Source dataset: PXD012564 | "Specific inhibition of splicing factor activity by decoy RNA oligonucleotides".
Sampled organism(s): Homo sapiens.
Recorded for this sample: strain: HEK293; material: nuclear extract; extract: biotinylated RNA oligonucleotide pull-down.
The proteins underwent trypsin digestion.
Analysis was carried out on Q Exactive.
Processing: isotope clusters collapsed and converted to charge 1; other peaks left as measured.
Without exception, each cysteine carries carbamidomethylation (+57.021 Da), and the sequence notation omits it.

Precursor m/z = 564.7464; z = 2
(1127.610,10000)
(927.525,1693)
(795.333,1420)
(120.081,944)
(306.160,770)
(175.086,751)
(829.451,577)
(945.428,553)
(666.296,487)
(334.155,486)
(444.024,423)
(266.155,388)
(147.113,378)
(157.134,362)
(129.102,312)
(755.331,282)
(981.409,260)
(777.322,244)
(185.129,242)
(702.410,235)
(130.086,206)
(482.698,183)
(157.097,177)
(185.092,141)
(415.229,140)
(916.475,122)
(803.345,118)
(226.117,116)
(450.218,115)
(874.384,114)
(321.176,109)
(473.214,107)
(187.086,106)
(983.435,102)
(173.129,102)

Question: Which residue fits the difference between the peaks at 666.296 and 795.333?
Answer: A difference of 129.037 is observed; it matches glutamate (E), residue mass 129.043.

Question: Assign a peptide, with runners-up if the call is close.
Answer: FWETDESSK [firm, 99%]

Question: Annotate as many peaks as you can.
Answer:
* 120.081 = immonium F
* 129.102 = y1-H2O
* 130.086 = y1-NH3
* 147.113 = y1
* 306.160 = a2
* 321.176 = y3
* 334.155 = b2
* 450.218 = y4
* 482.698 = y8-NH3^2
* 666.296 = y6
* 777.322 = y7-H2O
* 795.333 = y7
* 981.409 = y8

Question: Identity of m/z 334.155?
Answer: For m/z 334.155, the assignment is b2: the first 2 residues (FW), charge 1+.

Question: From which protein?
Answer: Pumilio homolog 1 (PUM1, Q14671), residues 152 to 160.

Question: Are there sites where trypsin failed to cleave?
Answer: Zero missed sites.

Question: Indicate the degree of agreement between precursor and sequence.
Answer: Theoretical m/z = 564.7458, thus error = +1.0 ppm.